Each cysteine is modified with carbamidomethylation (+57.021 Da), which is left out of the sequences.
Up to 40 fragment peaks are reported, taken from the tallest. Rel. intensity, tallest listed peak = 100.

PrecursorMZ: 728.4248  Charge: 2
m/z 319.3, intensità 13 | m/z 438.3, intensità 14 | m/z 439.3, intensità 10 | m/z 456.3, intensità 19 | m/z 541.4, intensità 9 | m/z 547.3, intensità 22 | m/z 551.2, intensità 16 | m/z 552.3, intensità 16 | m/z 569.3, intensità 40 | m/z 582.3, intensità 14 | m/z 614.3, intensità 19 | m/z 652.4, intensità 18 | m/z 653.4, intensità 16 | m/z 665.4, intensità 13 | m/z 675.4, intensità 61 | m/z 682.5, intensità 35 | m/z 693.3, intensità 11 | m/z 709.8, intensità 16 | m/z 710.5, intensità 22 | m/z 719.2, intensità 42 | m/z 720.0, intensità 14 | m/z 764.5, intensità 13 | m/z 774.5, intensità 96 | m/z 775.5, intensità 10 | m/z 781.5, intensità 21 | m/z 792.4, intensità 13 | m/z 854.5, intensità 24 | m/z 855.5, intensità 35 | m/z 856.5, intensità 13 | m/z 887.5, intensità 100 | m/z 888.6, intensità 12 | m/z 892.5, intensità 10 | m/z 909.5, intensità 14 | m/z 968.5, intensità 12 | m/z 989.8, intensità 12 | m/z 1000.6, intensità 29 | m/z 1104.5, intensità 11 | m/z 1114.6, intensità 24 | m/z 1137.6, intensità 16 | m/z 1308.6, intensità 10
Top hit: LDINLLVQDLTAK (0.99)
PTMs: none
Formula: C65H114N16O21
Calculated monoisotopic mass: 1454.8344 Da
Mass error: +0.4 ppm
Backbone bonds with an ion: 8 of 12
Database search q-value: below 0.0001
Measured neutral mass: 1454.835 Da
Residues whose order the peaks leave open: L1-D2, D9-L10, T11-K13
Ions assigned: y8 = 887.5 | y7 = 774.5 | y6 = 675.4 | precursor-H2O²⁺ = 719.2 | b5 = 569.3 | b6 = 682.5 | y9 = 1000.6 | y10 = 1114.6 | y5 = 547.3 | b7 = 781.5 | y11²⁺ = 614.3 | b4 = 456.3 | b5-NH3 = 552.3 | b10 = 1137.6 | b8 = 909.5 | b4-H2O = 438.3 | b7-NH3 = 764.5 | b6-NH3 = 665.4 | y3 = 319.3 | y8 13C = 888.6 | b8-NH3 = 892.5 | y7 13C = 775.5 | a5 = 541.4

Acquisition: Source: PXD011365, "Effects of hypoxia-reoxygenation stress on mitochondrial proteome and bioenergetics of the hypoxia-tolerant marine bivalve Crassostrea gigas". The sample under study is from Magallana gigas. Experimental condition: material: gill mitochondria; extract: phosphoprotein-enriched mitochondrial proteins. The peptides result from digestion with trypsin. Fragment masses are of low resolution, good to about 0.5 m/z.